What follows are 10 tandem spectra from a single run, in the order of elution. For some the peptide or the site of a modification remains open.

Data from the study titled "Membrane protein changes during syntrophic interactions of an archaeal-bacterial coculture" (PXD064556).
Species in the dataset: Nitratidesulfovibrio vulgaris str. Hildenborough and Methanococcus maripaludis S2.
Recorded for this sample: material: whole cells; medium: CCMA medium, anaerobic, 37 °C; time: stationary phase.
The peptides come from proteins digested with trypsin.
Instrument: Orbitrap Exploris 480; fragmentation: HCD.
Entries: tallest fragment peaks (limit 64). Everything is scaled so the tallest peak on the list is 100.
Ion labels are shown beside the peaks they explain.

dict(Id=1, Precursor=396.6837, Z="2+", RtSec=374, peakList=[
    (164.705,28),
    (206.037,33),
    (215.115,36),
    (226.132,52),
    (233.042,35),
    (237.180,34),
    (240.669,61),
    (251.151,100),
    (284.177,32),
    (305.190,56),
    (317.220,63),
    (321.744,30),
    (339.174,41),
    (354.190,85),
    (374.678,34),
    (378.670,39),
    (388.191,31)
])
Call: no confident match

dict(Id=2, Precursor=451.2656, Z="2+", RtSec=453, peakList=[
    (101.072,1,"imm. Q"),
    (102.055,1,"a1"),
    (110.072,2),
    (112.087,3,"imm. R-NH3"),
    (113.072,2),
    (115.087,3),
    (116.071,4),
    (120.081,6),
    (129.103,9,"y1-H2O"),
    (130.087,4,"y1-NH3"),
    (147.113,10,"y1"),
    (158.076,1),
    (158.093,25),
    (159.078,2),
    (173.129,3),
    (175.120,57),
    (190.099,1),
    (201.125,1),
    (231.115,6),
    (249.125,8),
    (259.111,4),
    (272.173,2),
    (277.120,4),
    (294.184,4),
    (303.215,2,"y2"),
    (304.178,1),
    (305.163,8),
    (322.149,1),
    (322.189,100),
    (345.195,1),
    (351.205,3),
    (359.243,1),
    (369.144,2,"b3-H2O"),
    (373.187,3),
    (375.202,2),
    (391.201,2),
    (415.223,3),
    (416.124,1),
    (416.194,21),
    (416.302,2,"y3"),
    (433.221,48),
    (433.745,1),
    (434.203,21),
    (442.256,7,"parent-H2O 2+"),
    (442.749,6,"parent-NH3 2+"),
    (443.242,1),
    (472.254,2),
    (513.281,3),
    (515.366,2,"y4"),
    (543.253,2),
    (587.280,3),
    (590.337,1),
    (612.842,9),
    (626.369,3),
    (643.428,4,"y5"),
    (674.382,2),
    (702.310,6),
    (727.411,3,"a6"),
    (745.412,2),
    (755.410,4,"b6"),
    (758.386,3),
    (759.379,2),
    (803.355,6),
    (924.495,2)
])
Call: EEQVLRK
Confidence in the match: fair, 80%
Runners-up: n/a

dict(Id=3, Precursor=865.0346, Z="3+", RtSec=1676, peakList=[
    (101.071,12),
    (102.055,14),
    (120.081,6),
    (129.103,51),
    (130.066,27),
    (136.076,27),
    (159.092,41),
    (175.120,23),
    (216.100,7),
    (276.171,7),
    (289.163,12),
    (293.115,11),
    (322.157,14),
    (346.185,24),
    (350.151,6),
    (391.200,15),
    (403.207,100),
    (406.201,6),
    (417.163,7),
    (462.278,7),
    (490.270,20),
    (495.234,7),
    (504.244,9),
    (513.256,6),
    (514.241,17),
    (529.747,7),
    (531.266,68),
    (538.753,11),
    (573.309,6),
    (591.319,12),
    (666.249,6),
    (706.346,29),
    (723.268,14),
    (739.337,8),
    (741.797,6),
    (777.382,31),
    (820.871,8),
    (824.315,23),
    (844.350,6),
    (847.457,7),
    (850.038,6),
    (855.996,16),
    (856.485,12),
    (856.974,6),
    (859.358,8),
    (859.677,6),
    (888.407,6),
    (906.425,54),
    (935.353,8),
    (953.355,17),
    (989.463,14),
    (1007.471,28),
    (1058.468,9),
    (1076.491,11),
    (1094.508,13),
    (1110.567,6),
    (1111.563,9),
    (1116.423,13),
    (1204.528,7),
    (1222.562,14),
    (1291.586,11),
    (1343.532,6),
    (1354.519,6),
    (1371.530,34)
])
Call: unidentified

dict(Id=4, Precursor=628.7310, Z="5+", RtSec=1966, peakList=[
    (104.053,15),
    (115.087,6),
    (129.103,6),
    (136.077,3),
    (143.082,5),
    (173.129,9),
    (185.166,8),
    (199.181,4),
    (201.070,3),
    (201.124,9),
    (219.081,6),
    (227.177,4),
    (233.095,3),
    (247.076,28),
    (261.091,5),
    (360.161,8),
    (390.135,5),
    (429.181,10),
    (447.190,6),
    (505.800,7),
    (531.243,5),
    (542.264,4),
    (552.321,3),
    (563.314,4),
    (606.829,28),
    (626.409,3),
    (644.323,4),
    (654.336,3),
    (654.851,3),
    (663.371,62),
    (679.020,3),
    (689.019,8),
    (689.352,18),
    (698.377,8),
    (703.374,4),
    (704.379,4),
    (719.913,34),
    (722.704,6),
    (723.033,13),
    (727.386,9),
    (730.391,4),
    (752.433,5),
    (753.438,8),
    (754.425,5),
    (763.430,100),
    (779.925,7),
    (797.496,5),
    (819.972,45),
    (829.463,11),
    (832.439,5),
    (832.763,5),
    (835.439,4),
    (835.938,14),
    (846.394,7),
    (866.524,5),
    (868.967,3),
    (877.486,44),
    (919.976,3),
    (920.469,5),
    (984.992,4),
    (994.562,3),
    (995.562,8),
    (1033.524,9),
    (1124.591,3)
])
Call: unidentified

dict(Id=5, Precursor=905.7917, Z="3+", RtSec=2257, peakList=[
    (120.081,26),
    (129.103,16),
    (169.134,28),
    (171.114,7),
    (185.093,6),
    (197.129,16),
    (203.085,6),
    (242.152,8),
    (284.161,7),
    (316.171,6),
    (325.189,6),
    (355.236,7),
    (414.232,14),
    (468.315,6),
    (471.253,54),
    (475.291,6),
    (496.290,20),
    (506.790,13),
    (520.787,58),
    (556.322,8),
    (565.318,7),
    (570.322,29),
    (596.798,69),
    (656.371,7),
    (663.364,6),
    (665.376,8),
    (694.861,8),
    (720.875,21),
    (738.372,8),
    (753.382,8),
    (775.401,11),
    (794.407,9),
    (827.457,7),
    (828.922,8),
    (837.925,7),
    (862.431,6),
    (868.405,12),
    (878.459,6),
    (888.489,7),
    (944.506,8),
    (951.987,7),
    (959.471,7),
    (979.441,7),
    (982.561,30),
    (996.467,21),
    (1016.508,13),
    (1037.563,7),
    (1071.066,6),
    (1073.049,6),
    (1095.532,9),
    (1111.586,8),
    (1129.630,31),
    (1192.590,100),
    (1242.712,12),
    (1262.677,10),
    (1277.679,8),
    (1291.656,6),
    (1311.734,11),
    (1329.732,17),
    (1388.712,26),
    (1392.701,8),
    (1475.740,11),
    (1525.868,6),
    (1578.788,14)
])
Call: none found
A peptide near this m/z would explain some peaks: VAAILKGDVDFISPVPVQDYDQLSK, 3+, precursor 906.49. Ions: 171.114 (b2) | 242.152 (b3) | 355.236 (b4) | 468.315 (b5) | 753.382 (y6) | 868.405 (y7) | 982.561 (b10) | 996.467 (y8) | 1095.532 (y9) | 1129.630 (b11) | 1192.590 (y10) | 1242.712 (b12) | 1291.656 (y11) | 1388.712 (y12) | 1475.740 (y13) | 1525.868 (b15)

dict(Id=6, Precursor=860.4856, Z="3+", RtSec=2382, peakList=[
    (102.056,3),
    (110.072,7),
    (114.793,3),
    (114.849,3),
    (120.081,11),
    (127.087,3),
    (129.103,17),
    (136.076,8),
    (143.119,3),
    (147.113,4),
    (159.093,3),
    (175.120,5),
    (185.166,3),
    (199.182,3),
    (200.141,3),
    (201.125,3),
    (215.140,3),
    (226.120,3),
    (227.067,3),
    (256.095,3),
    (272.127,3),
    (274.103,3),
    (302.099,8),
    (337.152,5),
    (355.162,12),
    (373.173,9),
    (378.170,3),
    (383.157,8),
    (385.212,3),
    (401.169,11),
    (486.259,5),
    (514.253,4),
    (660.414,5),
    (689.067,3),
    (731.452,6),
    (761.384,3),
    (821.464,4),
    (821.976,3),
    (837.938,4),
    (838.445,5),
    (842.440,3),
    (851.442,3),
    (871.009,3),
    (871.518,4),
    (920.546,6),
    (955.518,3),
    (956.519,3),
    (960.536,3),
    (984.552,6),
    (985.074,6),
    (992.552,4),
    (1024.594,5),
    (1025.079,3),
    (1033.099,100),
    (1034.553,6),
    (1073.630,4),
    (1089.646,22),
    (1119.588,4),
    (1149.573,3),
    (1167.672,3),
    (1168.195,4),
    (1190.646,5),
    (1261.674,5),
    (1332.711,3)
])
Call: no reliable match

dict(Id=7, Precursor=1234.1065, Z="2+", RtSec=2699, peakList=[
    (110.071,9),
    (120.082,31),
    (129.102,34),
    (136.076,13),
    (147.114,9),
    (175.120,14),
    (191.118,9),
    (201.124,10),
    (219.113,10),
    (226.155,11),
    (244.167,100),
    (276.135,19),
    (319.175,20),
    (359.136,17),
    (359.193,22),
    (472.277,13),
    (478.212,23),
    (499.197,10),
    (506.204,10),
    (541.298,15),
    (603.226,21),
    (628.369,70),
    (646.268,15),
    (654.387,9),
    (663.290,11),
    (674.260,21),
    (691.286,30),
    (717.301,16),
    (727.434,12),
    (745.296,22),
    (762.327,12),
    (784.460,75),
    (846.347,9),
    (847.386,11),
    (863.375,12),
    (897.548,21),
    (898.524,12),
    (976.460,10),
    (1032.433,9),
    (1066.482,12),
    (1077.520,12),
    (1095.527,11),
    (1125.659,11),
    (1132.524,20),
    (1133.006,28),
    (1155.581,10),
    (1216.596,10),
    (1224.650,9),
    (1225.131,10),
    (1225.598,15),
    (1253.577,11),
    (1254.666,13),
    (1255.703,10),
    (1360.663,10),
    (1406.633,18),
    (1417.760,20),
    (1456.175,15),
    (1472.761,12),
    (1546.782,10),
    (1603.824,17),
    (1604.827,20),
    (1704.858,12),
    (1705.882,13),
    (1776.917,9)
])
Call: unassigned

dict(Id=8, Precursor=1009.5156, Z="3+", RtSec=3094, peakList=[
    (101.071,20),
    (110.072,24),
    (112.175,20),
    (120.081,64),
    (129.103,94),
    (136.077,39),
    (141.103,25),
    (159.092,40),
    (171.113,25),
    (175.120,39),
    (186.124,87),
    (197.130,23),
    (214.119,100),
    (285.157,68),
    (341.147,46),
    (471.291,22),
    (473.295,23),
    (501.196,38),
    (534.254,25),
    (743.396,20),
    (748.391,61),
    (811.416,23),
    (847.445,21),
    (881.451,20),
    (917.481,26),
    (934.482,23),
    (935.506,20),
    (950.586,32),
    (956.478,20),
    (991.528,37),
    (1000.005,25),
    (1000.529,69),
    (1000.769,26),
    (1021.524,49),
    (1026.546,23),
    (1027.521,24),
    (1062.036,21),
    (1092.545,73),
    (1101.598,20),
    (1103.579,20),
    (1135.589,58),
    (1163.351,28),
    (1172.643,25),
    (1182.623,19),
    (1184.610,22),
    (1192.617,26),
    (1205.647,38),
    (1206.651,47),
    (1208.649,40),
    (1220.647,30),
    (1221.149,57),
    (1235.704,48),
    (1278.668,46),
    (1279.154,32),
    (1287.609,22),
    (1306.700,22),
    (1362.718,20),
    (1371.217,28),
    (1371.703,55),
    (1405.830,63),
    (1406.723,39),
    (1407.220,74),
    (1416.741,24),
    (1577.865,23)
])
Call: no confident match

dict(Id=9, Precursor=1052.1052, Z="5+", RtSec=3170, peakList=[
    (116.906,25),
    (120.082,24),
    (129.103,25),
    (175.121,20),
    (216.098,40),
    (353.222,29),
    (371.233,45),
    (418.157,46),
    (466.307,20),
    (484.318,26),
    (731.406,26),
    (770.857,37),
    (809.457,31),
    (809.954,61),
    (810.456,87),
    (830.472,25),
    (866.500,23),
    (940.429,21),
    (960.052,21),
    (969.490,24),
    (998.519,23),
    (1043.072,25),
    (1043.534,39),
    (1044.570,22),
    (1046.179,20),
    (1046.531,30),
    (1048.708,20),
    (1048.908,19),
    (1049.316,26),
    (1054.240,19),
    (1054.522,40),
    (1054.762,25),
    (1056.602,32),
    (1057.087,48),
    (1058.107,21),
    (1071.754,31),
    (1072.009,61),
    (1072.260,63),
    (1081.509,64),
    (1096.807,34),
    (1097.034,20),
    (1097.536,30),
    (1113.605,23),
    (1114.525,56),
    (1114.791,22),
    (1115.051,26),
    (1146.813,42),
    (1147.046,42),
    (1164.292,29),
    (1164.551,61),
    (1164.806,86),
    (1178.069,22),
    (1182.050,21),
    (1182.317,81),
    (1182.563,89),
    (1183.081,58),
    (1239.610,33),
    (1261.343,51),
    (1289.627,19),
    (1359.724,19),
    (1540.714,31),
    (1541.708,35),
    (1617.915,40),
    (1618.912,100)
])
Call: no reliable match

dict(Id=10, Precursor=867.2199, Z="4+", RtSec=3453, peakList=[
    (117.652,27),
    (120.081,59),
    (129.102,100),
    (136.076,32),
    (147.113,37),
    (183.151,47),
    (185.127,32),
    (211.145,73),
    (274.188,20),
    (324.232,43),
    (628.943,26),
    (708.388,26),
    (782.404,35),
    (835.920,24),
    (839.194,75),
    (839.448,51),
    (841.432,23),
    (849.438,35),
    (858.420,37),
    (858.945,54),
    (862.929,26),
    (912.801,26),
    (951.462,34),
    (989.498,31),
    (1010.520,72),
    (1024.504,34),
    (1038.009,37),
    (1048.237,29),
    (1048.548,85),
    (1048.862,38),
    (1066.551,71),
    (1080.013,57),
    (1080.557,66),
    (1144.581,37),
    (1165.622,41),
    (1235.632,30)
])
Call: no confident match